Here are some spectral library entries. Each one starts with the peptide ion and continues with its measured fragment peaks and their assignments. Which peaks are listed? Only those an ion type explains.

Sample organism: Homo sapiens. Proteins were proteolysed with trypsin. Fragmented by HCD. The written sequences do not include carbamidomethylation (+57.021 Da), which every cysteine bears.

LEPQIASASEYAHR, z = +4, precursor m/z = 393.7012
{110.072, 0.27} imm. H
{136.076, 0.52} imm. Y
{156.593, 0.08} y2^2+
{158.093, 0.10} y1-NH3
{175.119, 0.65} y1
{198.125, 0.11} internal PQ-CO
{199.072, 0.10} internal SE-H2O
{215.139, 1.00} a2
{217.082, 0.10} internal SE
{226.119, 0.77} internal PQ
{243.133, 0.28} b2
{273.643, 0.13} y4^2+
{312.178, 0.33} y2
{329.158, 0.14} y5-H2O^2+
{339.202, 0.15} internal PQI
{381.680, 0.08} y6^2+
{383.216, 0.68} y3
{451.709, 0.14} y8-H2O^2+
{487.228, 0.14} y9-H2O^2+
{546.280, 0.98} y4
{675.320, 0.30} y5
{762.353, 0.28} y6
{973.453, 0.10} y9-H2O
Estimated confidence: 99%

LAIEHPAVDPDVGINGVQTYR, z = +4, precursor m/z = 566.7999
{136.077, 0.12} imm. Y
{157.135, 0.41} a2
{172.073, 0.12} internal NG
{175.120, 0.38} y1
{185.130, 0.29} b2
{213.088, 0.88} internal DP
{271.141, 0.14} internal NGV
{321.158, 0.13} y2-NH3
{328.116, 0.36} internal DPD
{338.184, 0.24} y2
{369.179, 0.21} internal PDVG
{380.195, 0.19} internal IEH
{383.195, 0.29} internal PAVD
{439.233, 0.54} y3
{451.233, 0.14} internal AIEH
{536.324, 0.12} a5
{549.281, 0.46} y4-H2O
{550.268, 0.38} y4-NH3
{564.318, 0.36} b5
{579.797, 0.14} b11^2+
{595.274, 0.15} internal PAVDPD
{666.361, 0.36} y5
{723.383, 0.90} y6
{820.401, 0.39} y7-NH3
{831.480, 0.25} b8
{837.426, 1.00} y7
{946.505, 0.80} b9
{989.523, 0.13} y9-H2O
{990.511, 0.21} y9-NH3
{1158.587, 0.38} b11
Estimated confidence: 99%

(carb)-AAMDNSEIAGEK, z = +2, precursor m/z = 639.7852
{102.055, 0.15} imm. E
{104.053, 0.76} imm. M
{115.050, 1.00} b1
{129.102, 0.60} y1-H2O
{130.086, 0.53} y1-NH3
{147.113, 0.86} y1
{186.087, 0.74} b2
{230.076, 0.11} internal DN
{247.075, 0.15} internal MD
{258.145, 0.14} y2-H2O
{276.158, 0.14} y2
{331.125, 0.11} internal NSE
{333.177, 0.45} y3
{404.214, 0.76} y4
{446.152, 0.17} internal DNSE
{517.299, 0.33} y5
{733.372, 0.23} y7
{847.413, 0.41} y8
{944.438, 0.13} y9-H2O
{945.417, 0.19} y9-NH3
{962.443, 0.76} y9
{1093.483, 0.16} y10
Estimated confidence: 99%

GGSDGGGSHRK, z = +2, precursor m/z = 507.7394
{115.050, 0.22} b2
{129.102, 0.18} y1-H2O
{130.086, 0.09} y1-NH3
{145.061, 0.15} internal GS
{147.113, 0.14} y1
{174.088, 0.12} a3
{184.072, 0.14} b3-H2O
{202.082, 0.23} b3
{203.066, 0.16} internal SD
{292.667, 0.12} y5^2+
{299.098, 0.17} b4-H2O
{303.213, 0.21} y2
{317.109, 0.10} b4
{321.177, 0.23} y6^2+
{349.688, 1.00} y7^2+
{407.201, 0.54} y8^2+
{434.687, 0.09} b10^2+
{440.272, 0.22} y3
{441.711, 0.21} y9-H2O^2+
{450.717, 0.41} y9^2+
{470.222, 0.19} y10-H2O^2+
{498.733, 0.28} p-H2O^2+
{527.303, 0.18} y4
{584.326, 0.34} y5
{624.318, 0.13} y6-NH3
{641.346, 0.56} y6
{681.339, 0.12} y7-NH3
{698.368, 0.94} y7
{813.393, 0.48} y8
Estimated confidence: 99%